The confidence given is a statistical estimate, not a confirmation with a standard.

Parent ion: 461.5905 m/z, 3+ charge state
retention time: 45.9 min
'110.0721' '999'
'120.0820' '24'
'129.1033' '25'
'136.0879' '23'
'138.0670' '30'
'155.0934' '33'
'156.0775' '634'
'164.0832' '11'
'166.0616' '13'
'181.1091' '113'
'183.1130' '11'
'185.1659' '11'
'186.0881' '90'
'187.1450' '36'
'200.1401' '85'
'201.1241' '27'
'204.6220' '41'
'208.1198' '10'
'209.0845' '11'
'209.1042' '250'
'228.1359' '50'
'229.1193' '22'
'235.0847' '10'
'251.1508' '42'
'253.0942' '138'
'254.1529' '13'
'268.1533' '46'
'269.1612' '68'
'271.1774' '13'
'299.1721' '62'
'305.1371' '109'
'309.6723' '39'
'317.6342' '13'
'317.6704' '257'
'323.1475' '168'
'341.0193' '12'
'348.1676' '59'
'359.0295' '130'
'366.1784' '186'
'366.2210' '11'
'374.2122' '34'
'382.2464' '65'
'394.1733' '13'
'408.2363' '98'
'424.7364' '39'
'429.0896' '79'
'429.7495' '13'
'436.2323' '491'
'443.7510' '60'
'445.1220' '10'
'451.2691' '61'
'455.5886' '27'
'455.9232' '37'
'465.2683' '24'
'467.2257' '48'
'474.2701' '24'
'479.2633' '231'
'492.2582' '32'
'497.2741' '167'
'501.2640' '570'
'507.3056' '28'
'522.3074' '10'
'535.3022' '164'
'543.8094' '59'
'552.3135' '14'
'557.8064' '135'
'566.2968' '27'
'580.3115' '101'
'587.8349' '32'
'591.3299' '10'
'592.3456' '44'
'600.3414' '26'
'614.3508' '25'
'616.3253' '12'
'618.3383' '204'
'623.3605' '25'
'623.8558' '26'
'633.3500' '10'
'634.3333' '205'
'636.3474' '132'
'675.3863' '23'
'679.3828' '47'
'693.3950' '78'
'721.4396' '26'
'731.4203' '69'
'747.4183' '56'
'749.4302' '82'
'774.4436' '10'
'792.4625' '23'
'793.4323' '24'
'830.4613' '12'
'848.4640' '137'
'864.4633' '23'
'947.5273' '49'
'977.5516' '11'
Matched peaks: 156.0775 [y1], 269.1612 [y2], 382.2464 [y3], 497.2741 [y4], 634.3333 [y5], 317.6704 [y5++], 747.4183 [y6], 374.2122 [y6++], 848.4640 [y7], 424.7364 [y7++], 947.5273 [y8], 474.2701 [y8++], 587.8349 [y10++], 209.1042 [b2], 323.1475 [b3], 436.2323 [b4], 535.3022 [b5], 268.1533 [b5++], 636.3474 [b6], 749.4302 [b7], 443.7510 [b8++], 501.2640 [b9++], 557.8064 [b10++], 614.3508 [b11++], 138.0670 [y1-H2O], 251.1508 [y2-H2O], 479.2633 [y4-H2O], 616.3253 [y5-H2O], 830.4613 [y7-H2O], 465.2683 [y8-H2O++], 305.1371 [b3-H2O], 618.3383 [b6-H2O], 309.6723 [b6-H2O++], 731.4203 [b7-H2O], 492.2582 [b9-H2O++], 181.1091 [a2], 408.2363 [a4], 507.3056 [a5], 721.4396 [a7], 455.5886 [p-H2O+++], 183.1130 [internal VT-H2O], 186.0881 [internal AN], 200.1401 [internal NI-CO], 201.1241 [internal VT], 228.1359 [internal NI], 229.1193 [internal DL], 253.0942 [internal HD], 299.1721 [internal ANI], 366.1784 [internal LHD], 451.2691 [internal VTLH], 467.2257 [internal TLHD], 110.0721 [immonium H], 455.9232 [p-H2O+++ M+1]
Candidate: HANIVTLHDLIH - low; alternatively HANIVTLHDIIH - low
The sequence fits with Ile and with Leu.
Precursor neutral mass: 1381.750 Da

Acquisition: This one is from Homo sapiens. Which fragmentation method? HCD.